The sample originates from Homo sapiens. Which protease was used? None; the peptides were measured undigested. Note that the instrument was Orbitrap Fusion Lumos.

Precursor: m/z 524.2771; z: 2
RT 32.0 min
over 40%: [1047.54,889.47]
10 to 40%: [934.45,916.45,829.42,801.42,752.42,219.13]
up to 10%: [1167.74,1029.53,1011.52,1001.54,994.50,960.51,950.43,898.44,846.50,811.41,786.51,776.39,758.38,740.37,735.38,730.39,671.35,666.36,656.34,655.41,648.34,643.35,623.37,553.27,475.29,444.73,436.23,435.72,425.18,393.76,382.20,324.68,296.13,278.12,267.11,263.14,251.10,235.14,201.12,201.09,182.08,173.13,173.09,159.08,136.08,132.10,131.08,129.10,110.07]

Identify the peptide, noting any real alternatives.
SAHEKLYSL
Chance of being right: 0.99

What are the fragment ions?
- imm H, 110.07
- a2, 131.08
- y1, 132.10
- imm Y, 136.08
- b2, 159.08
- y2-H2O, 201.12
- y2, 219.13
- YS internal, 251.10
- HE internal, 267.11
- b3-H2O, 278.12
- b3, 296.13
- b6-H2O^2, 324.68
- y3, 382.20
- b4, 425.18
- y7-H2O^2, 436.23
- b5, 553.27
- y5, 623.37
- b6-H2O, 648.34
- b6, 666.36
- y6, 752.42
- a7, 801.42
- b7-H2O, 811.41
- b7, 829.42
- y7, 889.47
- b8-H2O, 898.44
- b8, 916.45
- y8, 960.51
- parent, 1047.54

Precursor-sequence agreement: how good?
Expected m/z 524.2771; deviation 0.0 ppm.